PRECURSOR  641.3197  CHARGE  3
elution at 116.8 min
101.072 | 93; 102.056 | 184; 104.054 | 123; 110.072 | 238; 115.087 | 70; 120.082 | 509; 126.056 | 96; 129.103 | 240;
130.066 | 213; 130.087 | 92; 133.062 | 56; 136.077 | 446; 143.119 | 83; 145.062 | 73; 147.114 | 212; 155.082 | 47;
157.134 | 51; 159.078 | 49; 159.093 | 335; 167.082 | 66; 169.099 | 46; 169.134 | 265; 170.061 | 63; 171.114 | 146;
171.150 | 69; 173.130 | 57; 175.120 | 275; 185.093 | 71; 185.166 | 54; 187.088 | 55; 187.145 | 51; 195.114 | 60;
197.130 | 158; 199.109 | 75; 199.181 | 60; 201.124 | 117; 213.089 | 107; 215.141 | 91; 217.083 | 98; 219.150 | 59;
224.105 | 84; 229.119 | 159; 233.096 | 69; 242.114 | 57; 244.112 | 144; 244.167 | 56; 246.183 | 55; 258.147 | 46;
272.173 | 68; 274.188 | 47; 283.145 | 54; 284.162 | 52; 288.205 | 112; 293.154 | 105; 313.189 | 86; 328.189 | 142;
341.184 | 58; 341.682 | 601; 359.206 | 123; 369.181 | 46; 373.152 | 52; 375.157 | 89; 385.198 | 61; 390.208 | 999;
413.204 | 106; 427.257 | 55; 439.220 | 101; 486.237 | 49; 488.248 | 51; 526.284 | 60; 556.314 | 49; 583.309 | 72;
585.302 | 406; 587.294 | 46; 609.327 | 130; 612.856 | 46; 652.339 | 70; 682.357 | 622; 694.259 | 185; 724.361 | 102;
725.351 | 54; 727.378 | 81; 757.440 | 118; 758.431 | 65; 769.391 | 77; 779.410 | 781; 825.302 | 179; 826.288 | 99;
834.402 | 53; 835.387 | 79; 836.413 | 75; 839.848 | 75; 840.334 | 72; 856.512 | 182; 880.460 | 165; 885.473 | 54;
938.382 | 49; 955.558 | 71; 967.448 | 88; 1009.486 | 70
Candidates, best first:
1) GSPVSEIGWETPPPESPR - 99%
Monoisotopic mass: 1920.9218 Da
Precursor mass error: +8.1 ppm
Explained intensity: 41%
Backbone bonds with an ion: 11 of 17
Protein: Beta-1-syntrophin (SNTB1, Q13884)
Species: Homo sapiens
Order taken from the database: G1-S2, S5-E10
Labelled peaks: 390.208 = y7(2+), 779.410 = y7, 682.357 = y6, 341.682 = y6(2+), 585.302 = y5, 159.093 = imm(W), 175.120 = y1, 102.056 = imm(E), 880.460 = y8, 359.206 = y3, 413.204 = internal PVSE, 293.154 = y5(2+), 313.189 = a4, 224.105 = b3-18, 145.062 = b2, 583.309 = internal PVSEIG, 652.339 = b7-18, 272.173 = y2, 341.184 = b4, 242.114 = b3, 373.152 = internal GWE, 284.162 = internal SPV, 488.248 = y4, 486.237 = internal EIGW

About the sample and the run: The sample analysed here came from Homo sapiens. Experimental condition: method: Q Exactive, LC-MS/MS. Peptides were produced with trypsin as the protease. Peptides were fragmented with HCD.